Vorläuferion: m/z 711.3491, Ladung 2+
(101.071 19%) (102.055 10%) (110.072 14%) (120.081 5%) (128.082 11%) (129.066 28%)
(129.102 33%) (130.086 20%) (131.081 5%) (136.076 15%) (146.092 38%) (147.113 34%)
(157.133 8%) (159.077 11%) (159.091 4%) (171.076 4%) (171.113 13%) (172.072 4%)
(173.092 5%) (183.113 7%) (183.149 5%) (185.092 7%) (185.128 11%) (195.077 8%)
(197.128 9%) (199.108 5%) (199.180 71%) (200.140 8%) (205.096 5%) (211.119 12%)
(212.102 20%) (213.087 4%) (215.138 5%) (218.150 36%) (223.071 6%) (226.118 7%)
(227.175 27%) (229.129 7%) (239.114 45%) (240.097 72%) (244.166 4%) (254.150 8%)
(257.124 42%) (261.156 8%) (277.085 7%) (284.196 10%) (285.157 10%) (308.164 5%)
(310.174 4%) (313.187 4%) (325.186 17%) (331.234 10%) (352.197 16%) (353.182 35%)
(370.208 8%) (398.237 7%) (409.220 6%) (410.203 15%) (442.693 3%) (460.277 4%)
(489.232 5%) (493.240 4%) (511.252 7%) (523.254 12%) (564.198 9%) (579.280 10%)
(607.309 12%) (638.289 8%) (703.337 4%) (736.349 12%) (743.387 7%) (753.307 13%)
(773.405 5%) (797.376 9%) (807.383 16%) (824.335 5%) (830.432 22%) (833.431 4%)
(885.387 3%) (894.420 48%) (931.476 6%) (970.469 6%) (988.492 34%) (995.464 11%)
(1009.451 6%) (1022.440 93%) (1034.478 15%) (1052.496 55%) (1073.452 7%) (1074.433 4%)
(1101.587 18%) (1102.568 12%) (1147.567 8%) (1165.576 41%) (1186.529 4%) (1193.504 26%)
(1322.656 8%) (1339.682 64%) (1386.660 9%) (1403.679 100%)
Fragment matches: 147.113 -> y1; 218.150 -> y2; 331.234 -> y3; 460.277 -> y4; 607.309 -> y5; 736.349 -> y6; 807.383 -> y7; 894.420 -> y8; 995.464 -> y9; 1052.496 -> y10; 1165.576 -> y11; 257.124 -> b2; 370.208 -> b3; 129.102 -> y1-H2O; 130.086 -> y1-NH3; 200.140 -> y2-H2O; 743.387 -> y7-CH4SO; 931.476 -> y9-CH4SO; 489.232 -> y9-H2O²⁺; 988.492 -> y10-CH4SO; 1034.478 -> y10-H2O; 1147.567 -> y11-H2O; 239.114 -> b2-H2O; 240.097 -> b2-NH3; 352.197 -> b3-H2O; 353.182 -> b3-NH3; 409.220 -> b4-H2O; 410.203 -> b4-NH3; 511.252 -> b5-NH3; 797.376 -> b8-H2O; 1073.452 -> b10-H2O; 1074.433 -> b10-NH3; 1186.529 -> b11-H2O; 101.071 -> a1; 229.129 -> a2; 102.055 -> immonium E
Match: QQLGTSAEM[Oxidation]EIAK
Confidence: confident, 99%
Molecular formula: C58H100N16O23S | Calculated mass: 1420.6868 Da | Mass error: -2.2 ppm | Protein: Tropomodulin-2 isoform X1 (tmod2, A0AB32T8L0) | Precursor neutral mass: 1420.684 Da

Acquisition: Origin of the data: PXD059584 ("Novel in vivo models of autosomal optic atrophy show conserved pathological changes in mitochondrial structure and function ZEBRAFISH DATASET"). The sample is from Danio rerio. Conditions of this sample: material: larval heads. Enzymatic digestion was performed using trypsin. Instrument used: Q Exactive. Charge deconvolution was applied to those fragments whose charge was readable.